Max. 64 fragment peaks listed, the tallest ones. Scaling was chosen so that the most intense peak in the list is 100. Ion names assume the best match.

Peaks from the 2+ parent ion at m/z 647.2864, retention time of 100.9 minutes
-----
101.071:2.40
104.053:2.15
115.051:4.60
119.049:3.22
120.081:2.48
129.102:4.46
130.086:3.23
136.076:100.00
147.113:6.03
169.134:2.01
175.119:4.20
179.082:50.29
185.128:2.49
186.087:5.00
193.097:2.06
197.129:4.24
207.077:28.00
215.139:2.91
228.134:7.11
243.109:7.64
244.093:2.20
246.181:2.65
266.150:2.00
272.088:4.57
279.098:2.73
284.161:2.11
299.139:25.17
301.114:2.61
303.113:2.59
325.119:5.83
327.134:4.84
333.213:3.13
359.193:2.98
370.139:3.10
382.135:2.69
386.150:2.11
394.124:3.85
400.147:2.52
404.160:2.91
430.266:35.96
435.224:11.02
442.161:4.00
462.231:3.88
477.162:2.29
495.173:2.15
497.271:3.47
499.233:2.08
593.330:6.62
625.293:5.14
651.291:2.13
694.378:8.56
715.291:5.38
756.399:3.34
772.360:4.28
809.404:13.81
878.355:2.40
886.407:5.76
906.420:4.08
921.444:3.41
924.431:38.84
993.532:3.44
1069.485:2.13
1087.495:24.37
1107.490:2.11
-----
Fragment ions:
y1+ +K: 147.113
y2+ +V: 246.181
y3+ +S: 333.213
y4+ +P: 430.266
y5+ +Y: 593.330
y6+ +T: 694.378
y7+ +D: 809.404
y8+ +D: 924.431
y9+ +Y: 1087.495
b1+ +(+43.01)-Y: 207.077
b2+ +Y: 370.139
y1-H2O+: 129.102
y1-NH3+: 130.086
y8-H2O+: 906.420
y9-H2O+: 1069.485
a1+: 179.082
int(PSV-H2O): 266.150
int(YD): 279.098
int(PSV): 284.161
int(YDD): 394.124
int(YDDT): 495.173
immonium Y: 136.076
Peptide call: (+43.01)-YYDDTYPSVK
Conf.: almost certain, 99%
Monoisotopic mass: 1292.5561 Da
Error: +1.7 ppm
Share of listed intensity explained: 66%
Backbone bonds with an ion: 9 of 9
From protein: Coatomer subunit zeta-1 (COPZ1, P61923)
Residues: 30-39
Stretches of unproven order: none

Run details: The sample was sourced from Homo sapiens. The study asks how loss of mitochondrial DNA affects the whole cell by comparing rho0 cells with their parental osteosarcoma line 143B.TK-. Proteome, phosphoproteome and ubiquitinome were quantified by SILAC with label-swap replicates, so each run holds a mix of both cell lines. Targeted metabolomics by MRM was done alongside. enzyme=trypsin. Tandem mass spectra were obtained by HCD.